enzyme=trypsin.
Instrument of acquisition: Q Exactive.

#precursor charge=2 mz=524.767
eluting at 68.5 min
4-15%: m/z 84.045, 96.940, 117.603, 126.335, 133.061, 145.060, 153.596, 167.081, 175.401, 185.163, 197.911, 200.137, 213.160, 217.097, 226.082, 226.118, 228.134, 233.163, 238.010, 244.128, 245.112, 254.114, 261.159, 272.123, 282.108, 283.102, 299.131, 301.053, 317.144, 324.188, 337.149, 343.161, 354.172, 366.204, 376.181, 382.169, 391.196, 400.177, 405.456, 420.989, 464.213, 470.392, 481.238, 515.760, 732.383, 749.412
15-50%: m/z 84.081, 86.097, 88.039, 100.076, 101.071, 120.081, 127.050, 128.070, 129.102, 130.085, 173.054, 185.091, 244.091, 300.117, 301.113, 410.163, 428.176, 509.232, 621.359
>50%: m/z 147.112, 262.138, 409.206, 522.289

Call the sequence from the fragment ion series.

In neutral form, the 2+ precursor at m/z 524.767 has a mass of 1047.519 Da.

From a start of water plus a proton (19.018), the y ions read from the C-terminal end:
y1 147.112: +128.094 = K
y2 262.138: +115.026 = D
y3 409.206: +147.068 = F
y4 522.289: +113.083 = L/I
y5 621.359: +99.070 = V
y6 749.412: +128.053 = Q
Last y ion to whole peptide (MH+): 299.11 = an unassigned stretch

With a proton (1.007) as the starting point, the b ladder from the N-terminus reads:
b1 128.070: +127.063 = V with the terminal +27.99
b2 185.091: +57.021 = G
b3 300.117: +115.026 = D
b4 428.176: +128.059 = Q

Calculated mass 1047.524 Da; matched peptide (fo)-VGDQVLFDK. The masses do not tell L from I, so that choice is not read from the ladders.

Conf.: fairly high
Assignments: 84.045 = imm Q-17 | 84.081 = imm K-17 | 86.097 = imm L/I | 88.039 = imm D | 100.076 = a1 | 101.071 = imm Q | 120.081 = imm F | 128.070 = b1 | 129.102 = y1-18 | 130.085 = y1-17 | 145.060 = internal GD-28 | 147.112 = y1 | 167.081 = b2-18 | 173.054 = internal GD | 185.091 = b2 | 185.163 = internal VL-28 | 200.137 = internal QV-28 | 213.160 = internal VL | 228.134 = internal QV | 233.163 = internal LF-28 | 244.091 = internal DQ | 244.128 = y2-18 | 245.112 = y2-17 | 261.159 = internal LF | 262.138 = y2 | 272.123 = a3 | 282.108 = b3-18 | 300.117 = b3 | 301.113 = internal GDQ | 343.161 = internal DQV | 366.204 = y6-18^2+ | 376.181 = internal LFD | 391.196 = y3-18 | 400.177 = a4 | 409.206 = y3 | 410.163 = b4-18 | 428.176 = b4 | 509.232 = b5-18 | 515.760 = parent-18^2+ | 522.289 = y4 | 621.359 = y5 | 732.383 = y6-17 | 749.412 = y6